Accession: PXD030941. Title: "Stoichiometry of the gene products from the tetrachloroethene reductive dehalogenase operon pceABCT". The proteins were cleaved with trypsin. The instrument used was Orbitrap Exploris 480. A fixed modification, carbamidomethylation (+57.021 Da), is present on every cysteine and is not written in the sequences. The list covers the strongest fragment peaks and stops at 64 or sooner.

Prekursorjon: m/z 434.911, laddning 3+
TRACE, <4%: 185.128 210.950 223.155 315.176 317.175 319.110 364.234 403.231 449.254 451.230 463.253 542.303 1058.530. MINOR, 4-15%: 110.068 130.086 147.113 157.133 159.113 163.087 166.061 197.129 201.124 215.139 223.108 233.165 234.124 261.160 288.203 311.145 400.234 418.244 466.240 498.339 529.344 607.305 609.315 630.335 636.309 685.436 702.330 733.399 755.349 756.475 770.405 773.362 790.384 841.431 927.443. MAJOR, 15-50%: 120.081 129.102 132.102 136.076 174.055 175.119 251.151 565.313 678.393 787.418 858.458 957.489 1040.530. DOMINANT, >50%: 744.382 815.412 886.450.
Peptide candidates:
1) IHIEHNAAATLL, probability 99%
PTMs: none
Explained intensity: 50%
Bond coverage: 9 of 11
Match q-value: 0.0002
Peptide ends: one end was not made by the enzyme
Peak identities:
| m/z | ion |
|---|---|
| 132.10 | y1 |
| 197.13 | internal TL-H2O |
| 215.14 | internal TL |
| 223.16 | a2 |
| 251.15 | b2 |
| 364.23 | b3 |
| 630.34 | b5 |
| 744.38 | b6 |
| 787.42 | a7 |
| 815.41 | b7 |
| 858.46 | a8 |
| 886.45 | b8 |
| 957.49 | b9 |
| 1040.53 | b10-H2O |
| 1058.53 | b10 |